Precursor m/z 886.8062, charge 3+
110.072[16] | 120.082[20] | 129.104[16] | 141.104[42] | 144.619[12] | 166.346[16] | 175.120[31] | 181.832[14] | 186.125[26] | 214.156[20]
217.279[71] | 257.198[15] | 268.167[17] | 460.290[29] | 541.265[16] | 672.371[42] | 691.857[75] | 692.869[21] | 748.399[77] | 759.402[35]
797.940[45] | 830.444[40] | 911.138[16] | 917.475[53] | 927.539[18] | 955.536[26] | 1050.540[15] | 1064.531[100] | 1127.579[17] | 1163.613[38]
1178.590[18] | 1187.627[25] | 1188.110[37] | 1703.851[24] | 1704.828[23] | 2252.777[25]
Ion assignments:
- y1 +R, 175.120
- y4 +ATI, 460.290
- y6 +PD, 672.371
- y7 +S, 759.402
- y8 +A, 830.444
- y9 +S, 917.475
- y10 +F, 1064.531
- y11 +V, 1163.613
- y16, 1703.851
- y22++, 1187.627
- b1 +(cam)-K, 186.125
- b8, 955.536
- b12++, 691.857
- b13++ +L, 748.399
- b14++ +V, 797.940
- y22-H2O++, 1178.590
- b2-NH3, 268.167
- a2, 257.198
- PSQDL internal, 541.265
- immonium H, 110.072
- immonium F, 120.082
Peptide candidates: {"(cam)-KVTSVVFHPSQDLVFSASPDATIR": 0.50, "K(cam)VTSVVFHPSQDLVFSASPDATIR": 0.20, "anything else": 0.30}
Too few site-determining ions to place the modification firmly.

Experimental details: The sample is from Homo sapiens. Proteins were cut into peptides with trypsin. Note that the data were acquired on Q Exactive with HCD fragmentation.